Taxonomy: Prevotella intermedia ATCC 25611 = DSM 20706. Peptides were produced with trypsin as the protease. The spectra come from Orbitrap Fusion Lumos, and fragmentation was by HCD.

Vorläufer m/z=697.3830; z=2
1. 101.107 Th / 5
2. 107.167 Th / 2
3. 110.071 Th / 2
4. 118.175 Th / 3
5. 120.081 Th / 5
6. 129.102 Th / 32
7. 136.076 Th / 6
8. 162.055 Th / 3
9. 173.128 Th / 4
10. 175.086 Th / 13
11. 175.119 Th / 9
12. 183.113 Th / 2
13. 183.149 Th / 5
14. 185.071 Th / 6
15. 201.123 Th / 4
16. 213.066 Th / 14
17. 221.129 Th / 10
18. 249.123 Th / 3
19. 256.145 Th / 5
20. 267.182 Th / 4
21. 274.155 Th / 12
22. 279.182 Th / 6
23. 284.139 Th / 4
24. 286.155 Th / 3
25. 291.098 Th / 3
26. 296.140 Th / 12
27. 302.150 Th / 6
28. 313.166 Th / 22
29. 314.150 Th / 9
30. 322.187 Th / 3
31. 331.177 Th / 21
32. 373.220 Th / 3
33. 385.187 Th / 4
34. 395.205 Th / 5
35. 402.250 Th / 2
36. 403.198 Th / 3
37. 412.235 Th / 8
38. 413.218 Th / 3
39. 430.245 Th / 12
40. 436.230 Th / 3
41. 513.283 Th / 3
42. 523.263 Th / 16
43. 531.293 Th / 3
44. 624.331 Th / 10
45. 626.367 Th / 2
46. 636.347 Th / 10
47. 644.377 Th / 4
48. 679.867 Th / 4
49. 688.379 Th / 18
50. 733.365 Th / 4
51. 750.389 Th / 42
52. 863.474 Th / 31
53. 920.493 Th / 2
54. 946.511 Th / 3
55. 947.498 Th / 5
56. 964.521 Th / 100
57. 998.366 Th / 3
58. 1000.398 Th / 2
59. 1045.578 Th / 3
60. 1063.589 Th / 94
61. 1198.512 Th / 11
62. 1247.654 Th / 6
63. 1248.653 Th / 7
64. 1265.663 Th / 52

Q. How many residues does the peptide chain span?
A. Peptide length = 11 residues.

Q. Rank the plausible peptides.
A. KW(ox)VTINISNFR
Match confidence: strong, 90%

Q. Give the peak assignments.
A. 101.107 a1 | 120.081 immonium F | 173.128 int VT-CO | 175.119 y1 | 183.113 int VT-H2O | 201.123 int VT | 274.155 int W(ox)V-CO | 302.150 int W(ox)V | 313.166 b2-H2O | 314.150 b2-NH3 | 322.187 y2 | 331.177 b2 | 385.187 int W(ox)VT-H2O | 402.250 a3 | 403.198 int W(ox)VT | 412.235 b3-H2O | 413.218 b3-NH3 | 430.245 b3 | 436.230 y3 | 513.283 b4-H2O | 523.263 y4 | 531.293 b4 | 624.331 y10-H2O²⁺ | 626.367 b5-H2O | 636.347 y5 | 644.377 b5 | 688.379 parent-H2O²⁺ | 733.365 y6-NH3 | 750.389 y6 | 863.474 y7 | 946.511 y8-H2O | 947.498 y8-NH3 | 964.521 y8 | 1045.578 y9-H2O | 1063.589 y9 | 1247.654 y10-H2O | 1248.653 y10-H2O 13C | 1265.663 y10

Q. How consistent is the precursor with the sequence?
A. Since the calculated m/z is 697.3830, the error works out to 0.0 ppm.

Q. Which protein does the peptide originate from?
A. Cell envelope biogenesis protein LolA (CTM58_10055, A0A2M8TQ75), residues 168 to 178 (shared; other genes: 3).

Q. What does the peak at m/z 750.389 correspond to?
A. You are looking at y6 at m/z 750.389, which corresponds to the last 6 residues (NISNFR), charge 1+.